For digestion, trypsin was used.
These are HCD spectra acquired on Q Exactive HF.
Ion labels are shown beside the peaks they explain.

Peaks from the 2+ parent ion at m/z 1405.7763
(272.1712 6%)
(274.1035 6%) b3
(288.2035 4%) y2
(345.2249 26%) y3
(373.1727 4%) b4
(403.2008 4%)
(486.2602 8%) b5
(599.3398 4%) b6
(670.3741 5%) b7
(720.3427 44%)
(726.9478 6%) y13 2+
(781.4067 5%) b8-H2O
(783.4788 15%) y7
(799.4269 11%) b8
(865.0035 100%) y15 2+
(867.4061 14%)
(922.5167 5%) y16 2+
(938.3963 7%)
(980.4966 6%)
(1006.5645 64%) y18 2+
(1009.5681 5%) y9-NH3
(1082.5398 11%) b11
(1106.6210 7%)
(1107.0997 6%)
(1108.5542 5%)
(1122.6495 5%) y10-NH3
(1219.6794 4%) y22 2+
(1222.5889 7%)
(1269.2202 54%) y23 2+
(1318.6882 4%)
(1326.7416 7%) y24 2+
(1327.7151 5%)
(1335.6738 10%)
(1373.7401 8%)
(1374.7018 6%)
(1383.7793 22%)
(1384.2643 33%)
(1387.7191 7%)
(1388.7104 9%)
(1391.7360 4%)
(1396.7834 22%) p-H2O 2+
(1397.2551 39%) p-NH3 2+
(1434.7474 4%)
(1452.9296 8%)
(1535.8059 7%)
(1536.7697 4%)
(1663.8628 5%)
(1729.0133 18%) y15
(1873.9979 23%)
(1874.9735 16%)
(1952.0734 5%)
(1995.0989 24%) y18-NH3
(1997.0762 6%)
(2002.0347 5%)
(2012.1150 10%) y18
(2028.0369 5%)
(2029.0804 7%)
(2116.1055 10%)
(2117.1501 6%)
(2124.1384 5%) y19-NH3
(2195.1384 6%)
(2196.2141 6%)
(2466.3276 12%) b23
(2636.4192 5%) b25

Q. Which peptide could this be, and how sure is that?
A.
1. TGDVLLAEPADFESLLLSRPVLEGLR, 99%

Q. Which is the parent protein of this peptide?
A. Probable ATP-dependent RNA helicase DDX20 (DDX20, Q9UHI6), residues 53 to 78.

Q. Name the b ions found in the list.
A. b3, b4, b5, b6, b7, b8, b11, b23 and b25.

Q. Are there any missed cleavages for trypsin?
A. No missed cleavages.

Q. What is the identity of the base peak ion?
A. Assignment for m/z 865.0035: y15 2+, i.e. the last 15 residues (FESLLLSRPVLEGLR), charge 2+.